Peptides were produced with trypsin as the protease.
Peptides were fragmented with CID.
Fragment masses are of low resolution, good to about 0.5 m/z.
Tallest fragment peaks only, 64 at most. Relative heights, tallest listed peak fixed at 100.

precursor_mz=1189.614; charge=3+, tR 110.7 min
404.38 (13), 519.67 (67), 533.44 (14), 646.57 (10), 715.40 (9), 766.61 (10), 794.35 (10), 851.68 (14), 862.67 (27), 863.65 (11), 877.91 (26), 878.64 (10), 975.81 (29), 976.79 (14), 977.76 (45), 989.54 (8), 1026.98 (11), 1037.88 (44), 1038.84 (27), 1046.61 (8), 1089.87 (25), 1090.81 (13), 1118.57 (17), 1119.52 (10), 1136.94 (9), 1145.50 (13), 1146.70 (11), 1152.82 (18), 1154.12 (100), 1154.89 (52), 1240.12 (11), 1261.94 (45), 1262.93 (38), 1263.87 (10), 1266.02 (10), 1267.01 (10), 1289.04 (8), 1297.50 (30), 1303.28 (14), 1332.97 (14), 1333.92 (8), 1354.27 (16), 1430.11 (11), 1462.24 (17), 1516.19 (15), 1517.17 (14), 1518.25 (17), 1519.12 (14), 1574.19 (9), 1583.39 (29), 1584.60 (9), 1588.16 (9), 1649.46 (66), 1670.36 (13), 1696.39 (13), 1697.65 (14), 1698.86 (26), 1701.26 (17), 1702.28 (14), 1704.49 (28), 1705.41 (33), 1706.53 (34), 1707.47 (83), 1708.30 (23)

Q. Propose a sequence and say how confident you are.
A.
1. [TMTpro]-VELSEINGDAGSNYINASYIDGFK[TMTpro]EPR (prob. 99%)

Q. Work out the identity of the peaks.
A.
b1: 404.38
y6(2+): 519.67
b2: 533.44
b3: 646.57
y11(2+): 794.35
b5: 862.67
b5+i: 863.65
b14(2+): 877.91
b6: 975.81
b6+i: 976.79
b17(2+): 1026.98
y6: 1037.88
y6+i: 1038.84
b7 or y16(2+): 1089.87
y17(2+): 1118.57
y7: 1152.82
b9: 1261.94
b9+i: 1262.93
y8 or b21(2+): 1266.02
b10: 1332.97
b10+i: 1333.92
y25(2+): 1518.25
y12: 1701.26
y12+i: 1702.28

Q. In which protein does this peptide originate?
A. Receptor-type tyrosine-protein phosphatase C (PTPRC, P08575), residues 694 to 720.

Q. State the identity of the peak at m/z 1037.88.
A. The peak at m/z 1037.88 is y6: the last 6 residues (GFKEPR), charge 1+.

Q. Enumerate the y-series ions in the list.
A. y6, y7, y11, y12, y17 and y25.